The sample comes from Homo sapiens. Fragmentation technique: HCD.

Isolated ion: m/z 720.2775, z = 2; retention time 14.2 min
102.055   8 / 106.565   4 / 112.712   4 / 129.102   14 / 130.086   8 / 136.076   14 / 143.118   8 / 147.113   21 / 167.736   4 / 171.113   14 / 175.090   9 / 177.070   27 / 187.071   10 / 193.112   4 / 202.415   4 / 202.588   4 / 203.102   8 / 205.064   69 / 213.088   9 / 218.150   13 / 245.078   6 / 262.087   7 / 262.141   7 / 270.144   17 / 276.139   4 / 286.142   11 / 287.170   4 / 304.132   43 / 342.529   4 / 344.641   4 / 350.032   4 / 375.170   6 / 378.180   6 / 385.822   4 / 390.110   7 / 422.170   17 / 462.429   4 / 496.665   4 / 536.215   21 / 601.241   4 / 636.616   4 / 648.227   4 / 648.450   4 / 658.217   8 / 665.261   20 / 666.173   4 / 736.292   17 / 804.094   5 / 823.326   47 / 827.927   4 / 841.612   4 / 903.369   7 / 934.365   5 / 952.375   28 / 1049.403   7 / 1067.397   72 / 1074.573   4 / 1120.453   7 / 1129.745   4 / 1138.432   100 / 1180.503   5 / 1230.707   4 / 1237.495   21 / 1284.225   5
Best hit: (+42.01)-C(+57.02)VADESAENC(+57.02)DK 0.99
Elemental formula: C54H86N16O26S2 | Calculated mass: 1438.5341 Da | Matched intensity: 56% | Protein match: Albumin (ALB, P02768) | Protein positions: 77-88 | Taxon: Homo sapiens | Stretches of unproven order: none
Identified fragments:
102.055 immonium E
129.102 y(1)-H2O
130.086 y(1)-NH3
143.118 int VA-CO
147.113 y(1)
171.113 int VA
187.071 int AD
245.078 int DE
262.141 y(2)
286.142 int VAD
390.110 int NC(+57.02)D
422.170 y(3)
536.215 y(4)
648.227 y(5)-NH3
665.261 y(5)
736.292 y(6)
823.326 y(7)
934.365 y(8)-H2O
952.375 y(8)
1067.397 y(9)
1138.432 y(10)
1237.495 y(11)